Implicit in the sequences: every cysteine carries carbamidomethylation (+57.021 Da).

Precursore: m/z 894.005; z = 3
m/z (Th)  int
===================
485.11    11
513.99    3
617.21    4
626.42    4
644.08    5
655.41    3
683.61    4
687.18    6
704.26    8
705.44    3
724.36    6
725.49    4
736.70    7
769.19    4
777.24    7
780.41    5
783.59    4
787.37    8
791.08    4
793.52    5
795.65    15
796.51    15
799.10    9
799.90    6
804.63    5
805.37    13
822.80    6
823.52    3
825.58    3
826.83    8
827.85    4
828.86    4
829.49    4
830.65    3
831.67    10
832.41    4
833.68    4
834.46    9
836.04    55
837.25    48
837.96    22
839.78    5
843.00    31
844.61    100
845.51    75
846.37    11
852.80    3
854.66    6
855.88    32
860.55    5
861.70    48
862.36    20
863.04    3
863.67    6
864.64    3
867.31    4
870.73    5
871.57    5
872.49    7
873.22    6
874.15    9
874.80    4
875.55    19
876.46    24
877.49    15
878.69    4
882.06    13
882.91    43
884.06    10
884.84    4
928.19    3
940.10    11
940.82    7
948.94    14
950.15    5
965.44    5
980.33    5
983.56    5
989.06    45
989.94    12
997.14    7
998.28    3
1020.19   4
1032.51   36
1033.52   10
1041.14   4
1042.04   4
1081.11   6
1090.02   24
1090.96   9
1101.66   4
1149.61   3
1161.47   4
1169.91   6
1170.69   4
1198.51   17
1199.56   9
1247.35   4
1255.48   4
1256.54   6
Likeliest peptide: GLNGCDSPDPDADDSVGHSPES[Phospho]EDK
Match probability: 35%
Not ruled out: GLNGCDSPDPDADDS[Phospho]VGHSPESEDK (prob. 30%); GLNGCDSPDPDADDSVGHS[Phospho]PESEDK (prob. 20%); GLNGCDS[Phospho]PDPDADDSVGHSPESEDK (prob. 10%)
The site of the modification is ambiguous.
Protein: Myocyte-specific enhancer factor 2C (Mef2c, Q8CFN5)
Position in protein: 92-116
Precursor neutral mass: 2678.993 Da
Peak labels for the leading candidate: p-H3PO4+++ (861.70) | y18++ (989.06) | y16++ (882.91) | y19++ (1032.51) | y20++ (1090.02) | y22++ (1198.51) | b19++ (948.94) | b5-NH3+ (485.11) | y15++ (834.46) | b7+ (704.26) | b6+ (617.21) | b7+ iso1 (705.44)

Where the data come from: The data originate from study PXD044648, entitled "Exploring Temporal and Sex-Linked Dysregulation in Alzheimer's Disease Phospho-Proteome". Sample species: Mus musculus. Global hippocampal phosphoproteome profiling of the 5XFAD familial Alzheimer's disease mouse model versus wild-type mice across three ages (three, six and nine months) with equal numbers of males and females. These runs belong to the nine-month time point. Hippocampus lysed in 2% SDS with protease/phosphatase inhibitors, FASP digestion with LysC/trypsin, C18 desalting, TiO2 phosphopeptide enrichment; 300 ng injected, randomized; NanoAcquity UPLC with Orbitrap Elite LC-MS/MS. Enzymatic digestion was performed using trypsin. Acquisition details: instrument LTQ Orbitrap Elite, fragmentation CID. Fragments were measured at unit resolution, so match them within 0.5 m/z.